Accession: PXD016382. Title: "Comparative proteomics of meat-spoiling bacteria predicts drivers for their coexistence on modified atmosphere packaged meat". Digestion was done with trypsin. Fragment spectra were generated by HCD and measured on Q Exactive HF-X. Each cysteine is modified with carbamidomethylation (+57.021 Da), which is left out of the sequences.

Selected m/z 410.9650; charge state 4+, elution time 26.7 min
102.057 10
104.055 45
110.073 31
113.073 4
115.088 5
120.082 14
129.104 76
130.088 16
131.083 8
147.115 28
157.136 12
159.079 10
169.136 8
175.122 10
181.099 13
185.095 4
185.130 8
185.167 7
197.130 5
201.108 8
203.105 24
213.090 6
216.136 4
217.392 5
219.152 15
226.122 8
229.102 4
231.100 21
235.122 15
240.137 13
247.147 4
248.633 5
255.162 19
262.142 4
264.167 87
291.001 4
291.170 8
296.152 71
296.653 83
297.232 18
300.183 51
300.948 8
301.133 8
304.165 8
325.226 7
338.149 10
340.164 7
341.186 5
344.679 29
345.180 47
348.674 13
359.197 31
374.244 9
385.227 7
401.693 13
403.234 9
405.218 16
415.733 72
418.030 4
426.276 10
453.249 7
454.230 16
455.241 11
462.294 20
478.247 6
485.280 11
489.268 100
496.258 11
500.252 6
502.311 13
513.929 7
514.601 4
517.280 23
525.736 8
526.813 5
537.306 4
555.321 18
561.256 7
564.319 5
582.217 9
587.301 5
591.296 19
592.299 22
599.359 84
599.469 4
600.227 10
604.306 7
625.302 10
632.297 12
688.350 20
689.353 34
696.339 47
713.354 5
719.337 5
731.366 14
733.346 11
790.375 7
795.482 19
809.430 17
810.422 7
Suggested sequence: TGSKTEEVIAEHPDK [99%]
PTMs: none
Molecular formula: C69H113N19O27
Precursor mass error: +15.6 ppm
Bonds covered: 11 of 14
Species: Carnobacterium maltaromaticum
Peaks accounted for: 147.12 y1, 262.14 y2, 359.20 y3, 496.26 y4, 248.63 y4++, 625.30 y5, 696.34 y6, 348.67 y6++, 809.43 y7, 405.22 y7++, 513.93 y14+++, 159.08 b2, 604.31 b6, 733.35 b7, 129.10 y1-H2O, 130.09 y1-NH3, 341.19 y3-H2O, 478.25 y4-H2O, 340.16 y6-NH3++, 131.08 a2, 102.06 imm(E), 110.07 imm(H)